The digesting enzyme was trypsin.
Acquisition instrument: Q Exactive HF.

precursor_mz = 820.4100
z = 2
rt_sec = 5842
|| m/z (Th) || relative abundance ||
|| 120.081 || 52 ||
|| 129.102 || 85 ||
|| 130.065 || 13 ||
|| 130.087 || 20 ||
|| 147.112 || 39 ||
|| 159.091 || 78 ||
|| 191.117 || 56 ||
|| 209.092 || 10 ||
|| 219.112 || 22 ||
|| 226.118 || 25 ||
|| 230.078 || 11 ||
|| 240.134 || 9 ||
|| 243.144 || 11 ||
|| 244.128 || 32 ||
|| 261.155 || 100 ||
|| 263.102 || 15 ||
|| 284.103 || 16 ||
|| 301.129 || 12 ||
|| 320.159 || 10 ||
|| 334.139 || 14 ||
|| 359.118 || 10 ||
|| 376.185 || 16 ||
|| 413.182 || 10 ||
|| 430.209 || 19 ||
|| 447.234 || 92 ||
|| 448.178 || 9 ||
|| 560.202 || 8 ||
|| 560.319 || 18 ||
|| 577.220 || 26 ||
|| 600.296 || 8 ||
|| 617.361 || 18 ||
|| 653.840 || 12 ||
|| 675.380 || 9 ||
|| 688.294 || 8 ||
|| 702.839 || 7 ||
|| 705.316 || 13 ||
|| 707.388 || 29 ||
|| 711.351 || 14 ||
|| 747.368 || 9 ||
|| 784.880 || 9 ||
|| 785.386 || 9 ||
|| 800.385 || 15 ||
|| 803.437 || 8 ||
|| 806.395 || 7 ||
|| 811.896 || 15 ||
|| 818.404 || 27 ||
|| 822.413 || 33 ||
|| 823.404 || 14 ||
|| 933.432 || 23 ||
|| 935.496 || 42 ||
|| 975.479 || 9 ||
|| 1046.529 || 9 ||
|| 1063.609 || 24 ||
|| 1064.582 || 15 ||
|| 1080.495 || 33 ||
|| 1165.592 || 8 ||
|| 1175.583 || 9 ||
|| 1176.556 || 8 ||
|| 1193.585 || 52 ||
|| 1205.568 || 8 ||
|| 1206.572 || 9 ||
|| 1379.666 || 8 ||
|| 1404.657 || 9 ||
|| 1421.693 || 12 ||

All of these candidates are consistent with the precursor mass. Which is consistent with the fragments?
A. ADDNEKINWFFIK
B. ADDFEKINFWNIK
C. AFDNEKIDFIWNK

Choice C, AFDNEKIDFIWNK. Matched b and y ions stand at 3 for A, 7 for B and 23 for C.

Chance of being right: 99%
Annotated peaks:
261.155  y2
447.234  y3
129.102  y1-H2O
159.091  immonium W
191.117  a2
1193.585  b10
120.081  immonium F
935.496  y7
147.112  y1
822.413  y6
1080.495  b9
244.128  y2-NH3
707.388  y5
818.404  b7
577.220  b5
1063.609  y8
933.432  b8
219.112  b2
130.087  y1-NH3
430.209  y3-NH3
560.319  y4
376.185  int. IDF
800.385  b7-H2O
811.896  parent-NH3^2
263.102  int. FD
334.139  b3
711.351  y11^2
705.316  b6
653.840  y10^2
1421.693  y11
301.129  int. WN
243.144  y2-H2O
230.078  int. DN
359.118  int. DNE
785.386  y12^2 iso1
1404.657  y11-NH3
1175.583  b10-H2O
784.880  y12^2
448.178  b4
747.368  b12^2
1165.592  a10
1379.666  b11
560.202  b5-NH3
688.294  b6-NH3
1176.556  b10-NH3
702.839  y11-NH3^2